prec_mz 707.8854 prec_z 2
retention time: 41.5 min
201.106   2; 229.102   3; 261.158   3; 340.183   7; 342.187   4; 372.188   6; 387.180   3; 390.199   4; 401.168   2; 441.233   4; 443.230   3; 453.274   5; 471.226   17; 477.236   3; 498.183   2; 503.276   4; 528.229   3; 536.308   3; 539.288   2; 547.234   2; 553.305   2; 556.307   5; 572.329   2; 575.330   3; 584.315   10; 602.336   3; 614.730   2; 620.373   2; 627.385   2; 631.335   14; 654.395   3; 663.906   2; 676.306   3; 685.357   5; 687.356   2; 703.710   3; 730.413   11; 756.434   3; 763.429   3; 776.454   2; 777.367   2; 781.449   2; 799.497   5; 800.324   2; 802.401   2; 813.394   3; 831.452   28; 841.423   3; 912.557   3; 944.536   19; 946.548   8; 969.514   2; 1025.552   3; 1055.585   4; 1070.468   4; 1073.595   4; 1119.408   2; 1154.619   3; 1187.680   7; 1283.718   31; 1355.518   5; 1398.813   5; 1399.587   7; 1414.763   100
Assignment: MPIEITVGAIENK (0.99)
Chemical formula: C62H107N15O20S
Theoretical neutral mass: 1413.7538 Da
Error: +1.8 ppm
Explained intensity: 68%
Bonds covered: 10 of 12
Measured neutral mass: 1413.756 Da
Stretches of unproven order: G8-A9, N12-K13
Ions assigned: {"201.106": "a2", "229.102": "b2", "261.158": "y2", "342.187": "b3", "372.188": "y3-H2O", "390.199": "y3", "443.230": "a4", "453.274": "internal PIEI", "471.226": "b4", "503.276": "y4", "556.307": "y5-H2O", "584.315": "b5", "631.335": "y6", "685.357": "b6", "730.413": "y7", "831.452": "y8", "944.536": "y9", "1025.552": "b10", "1055.585": "y10-H2O", "1073.595": "y10", "1154.619": "b11", "1283.718": "y12", "1414.763": "parent"}

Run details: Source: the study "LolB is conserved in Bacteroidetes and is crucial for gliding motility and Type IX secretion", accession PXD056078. Source species: Flavobacterium johnsoniae. The protease here was trypsin. MS/MS acquired on timsTOF Pro.